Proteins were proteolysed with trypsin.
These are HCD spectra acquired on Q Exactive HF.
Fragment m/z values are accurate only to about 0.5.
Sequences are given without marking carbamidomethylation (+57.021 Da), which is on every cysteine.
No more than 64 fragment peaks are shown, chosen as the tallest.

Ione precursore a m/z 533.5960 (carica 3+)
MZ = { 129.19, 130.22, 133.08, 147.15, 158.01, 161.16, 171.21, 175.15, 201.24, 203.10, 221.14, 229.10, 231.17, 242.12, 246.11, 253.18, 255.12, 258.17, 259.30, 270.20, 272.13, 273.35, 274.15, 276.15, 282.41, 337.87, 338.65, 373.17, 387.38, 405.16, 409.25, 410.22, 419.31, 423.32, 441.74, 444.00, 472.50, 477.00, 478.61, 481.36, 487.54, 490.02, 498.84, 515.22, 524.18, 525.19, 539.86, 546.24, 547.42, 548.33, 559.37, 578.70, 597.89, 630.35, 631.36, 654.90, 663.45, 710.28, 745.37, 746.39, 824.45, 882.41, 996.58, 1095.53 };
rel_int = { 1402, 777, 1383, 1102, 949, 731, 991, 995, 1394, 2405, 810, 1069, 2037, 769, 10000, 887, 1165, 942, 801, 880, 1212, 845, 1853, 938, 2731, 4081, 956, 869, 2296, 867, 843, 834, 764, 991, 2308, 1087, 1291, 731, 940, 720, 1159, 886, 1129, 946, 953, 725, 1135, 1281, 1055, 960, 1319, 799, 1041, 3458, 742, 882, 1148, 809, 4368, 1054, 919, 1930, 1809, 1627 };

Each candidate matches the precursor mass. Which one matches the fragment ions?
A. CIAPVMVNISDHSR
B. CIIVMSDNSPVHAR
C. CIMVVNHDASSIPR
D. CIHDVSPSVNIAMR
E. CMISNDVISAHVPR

The peptide is CIMVVNHDASSIPR (C).

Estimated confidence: high
Peak labels: 246.11 = a2, 745.37 = y7, 630.35 = y6, 441.74 = y8++, 882.41 = y8, 274.15 = b2, 996.58 = y9, 1095.53 = y10, 133.08 = a1, 559.37 = y5, 272.13 = y2, 255.12 = y2-NH3, 663.45 = y12++, 498.84 = y9++, 746.39 = y7 M+1, 597.89 = y11++, 175.15 = y1, 373.17 = y7++, 405.16 = b3, 631.36 = y6 M+1